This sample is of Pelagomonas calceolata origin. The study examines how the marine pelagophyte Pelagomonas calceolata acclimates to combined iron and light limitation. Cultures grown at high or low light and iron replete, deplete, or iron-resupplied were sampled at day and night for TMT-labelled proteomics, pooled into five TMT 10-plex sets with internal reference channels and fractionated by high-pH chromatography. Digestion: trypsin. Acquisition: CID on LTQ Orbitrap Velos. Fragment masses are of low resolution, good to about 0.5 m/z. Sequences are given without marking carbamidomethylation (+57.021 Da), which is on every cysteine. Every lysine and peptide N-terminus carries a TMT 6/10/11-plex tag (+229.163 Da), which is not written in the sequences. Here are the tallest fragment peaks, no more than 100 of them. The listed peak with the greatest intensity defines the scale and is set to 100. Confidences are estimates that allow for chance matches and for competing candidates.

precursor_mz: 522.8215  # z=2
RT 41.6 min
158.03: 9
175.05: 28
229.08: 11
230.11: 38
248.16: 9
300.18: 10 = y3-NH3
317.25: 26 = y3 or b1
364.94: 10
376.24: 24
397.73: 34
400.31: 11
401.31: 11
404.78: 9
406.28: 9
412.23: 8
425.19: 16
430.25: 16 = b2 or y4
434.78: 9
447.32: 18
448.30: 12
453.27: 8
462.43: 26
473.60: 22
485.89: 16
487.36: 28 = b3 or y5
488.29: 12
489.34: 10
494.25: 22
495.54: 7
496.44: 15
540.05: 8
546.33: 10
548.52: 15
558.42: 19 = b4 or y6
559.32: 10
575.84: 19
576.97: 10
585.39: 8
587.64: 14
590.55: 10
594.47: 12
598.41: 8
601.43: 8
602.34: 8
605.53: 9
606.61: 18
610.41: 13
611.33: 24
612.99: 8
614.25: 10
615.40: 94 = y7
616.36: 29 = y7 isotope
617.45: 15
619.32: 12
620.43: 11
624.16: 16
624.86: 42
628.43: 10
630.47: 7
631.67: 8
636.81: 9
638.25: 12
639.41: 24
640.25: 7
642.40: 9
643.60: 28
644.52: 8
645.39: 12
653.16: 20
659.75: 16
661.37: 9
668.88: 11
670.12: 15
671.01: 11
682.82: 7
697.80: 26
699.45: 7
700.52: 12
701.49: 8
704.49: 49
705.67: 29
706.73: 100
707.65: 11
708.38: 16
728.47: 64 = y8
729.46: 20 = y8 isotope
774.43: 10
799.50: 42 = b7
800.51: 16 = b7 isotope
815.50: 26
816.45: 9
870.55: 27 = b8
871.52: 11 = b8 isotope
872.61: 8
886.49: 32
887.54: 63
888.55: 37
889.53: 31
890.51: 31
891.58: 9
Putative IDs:
* SLGAGLAAR 98%
Molecular formula: C42[13C]4H82N13[15N]O13
Monoisotopic mass: 1043.6290 Da
Mass error: -0.6 ppm
Share of listed intensity explained: 22%
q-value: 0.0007
Observed mass: 1043.628 Da